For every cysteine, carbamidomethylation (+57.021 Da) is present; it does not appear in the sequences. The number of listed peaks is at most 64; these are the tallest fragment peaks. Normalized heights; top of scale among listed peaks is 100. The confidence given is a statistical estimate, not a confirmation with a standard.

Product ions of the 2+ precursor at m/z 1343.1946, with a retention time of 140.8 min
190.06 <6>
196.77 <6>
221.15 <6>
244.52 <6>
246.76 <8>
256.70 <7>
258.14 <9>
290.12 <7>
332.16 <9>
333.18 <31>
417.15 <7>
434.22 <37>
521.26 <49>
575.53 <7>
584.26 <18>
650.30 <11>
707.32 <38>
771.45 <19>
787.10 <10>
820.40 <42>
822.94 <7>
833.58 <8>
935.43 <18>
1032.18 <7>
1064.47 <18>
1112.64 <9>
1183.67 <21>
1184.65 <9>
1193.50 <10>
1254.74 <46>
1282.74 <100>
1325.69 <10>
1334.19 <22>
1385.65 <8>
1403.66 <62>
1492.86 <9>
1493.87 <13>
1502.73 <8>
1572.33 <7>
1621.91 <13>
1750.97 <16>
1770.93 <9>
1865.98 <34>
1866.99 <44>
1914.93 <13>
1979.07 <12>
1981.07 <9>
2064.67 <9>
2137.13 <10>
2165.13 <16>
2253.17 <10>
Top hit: MSLLGLRPMLAVPIEEDLGESTGEK (prob. 0.99)
Chemical formula: C116H197N29O39S2; Monoisotopic mass: 2684.3765 Da; Precursor mass error: -0.7 ppm; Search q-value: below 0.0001; Measured neutral mass: 2684.375 Da; Order not fixed by the main ion series: M1-L3, L4-R7, P8-L10, P13-I14, G23-K25
Labelled peaks: y2-H2O (258.14) | b3 (332.16) | y3 (333.18) | y4 (434.22) | y5 (521.26) | int PIEED (584.26) | y6 (650.30) | y7 (707.32) | b7 (771.45) | y8 (820.40) | y9 (935.43) | y10 (1064.47) | b10 (1112.64) | b11 (1183.67) | y11 (1193.50) | a12 (1254.74) | b12 (1282.74) | prec-H2O++ (1334.19) | y13-H2O (1385.65) | y13 (1403.66) | b14 (1492.86) | b14 iso1 (1493.87) | y14 (1502.73) | b15 (1621.91) | b16 (1750.97) | b17 (1865.98) | b17 iso1 (1866.99) | y18 (1914.93) | b18 (1979.07) | a20 (2137.13) | b20 (2165.13)

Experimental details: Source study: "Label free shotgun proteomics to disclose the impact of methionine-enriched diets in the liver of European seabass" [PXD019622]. The analysed material came from Dicentrarchus labrax. Experimental condition: material: liver; time: 85 days of feeding. The peptides come from proteins digested with trypsin. Instrument for these spectra: Q Exactive.